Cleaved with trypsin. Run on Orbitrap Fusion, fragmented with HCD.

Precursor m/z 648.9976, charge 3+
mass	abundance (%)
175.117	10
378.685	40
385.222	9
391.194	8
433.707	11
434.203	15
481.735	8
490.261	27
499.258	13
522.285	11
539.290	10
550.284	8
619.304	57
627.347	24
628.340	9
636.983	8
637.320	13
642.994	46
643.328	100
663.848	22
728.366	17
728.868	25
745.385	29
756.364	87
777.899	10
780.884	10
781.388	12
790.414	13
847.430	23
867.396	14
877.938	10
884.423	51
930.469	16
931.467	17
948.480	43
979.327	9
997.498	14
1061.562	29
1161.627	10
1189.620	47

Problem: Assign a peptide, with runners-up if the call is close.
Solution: {"RIDELYGTLQHEVSQ[+0.9840]R": 0.95}

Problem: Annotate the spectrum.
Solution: 175.117 y1 | 378.685 y6++ | 385.222 b3 | 391.194 y3 | 433.707 y7-H2O++ | 434.203 y7-NH3++ | 490.261 y4 | 499.258 y8++ | 522.285 b9-H2O++ | 619.304 y5 | 627.347 b5 | 642.994 precursor-H2O+++ | 643.328 precursor-NH3+++ | 663.848 b11++ | 728.366 b12++ | 728.868 b12++ isotope | 756.364 y6 | 777.899 b13++ | 780.884 y13++ | 781.388 y13++ isotope | 790.414 b6 | 847.430 b7 | 867.396 y7-NH3 | 884.423 y7 | 930.469 b8-H2O | 931.467 b8-H2O isotope | 948.480 b8 | 997.498 y8 | 1061.562 b9 | 1161.627 a10 | 1189.620 b10

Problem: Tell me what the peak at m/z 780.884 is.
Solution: That peak, m/z 780.884, is y13++: the last 13 residues (ELYGTLQHEVSQR), charge 2+.

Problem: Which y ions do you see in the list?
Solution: y1, y3, y4, y5, y6, y7, y8 and y13.

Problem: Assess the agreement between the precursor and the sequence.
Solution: Against the calculated m/z of 648.9973, the error is +0.4 ppm.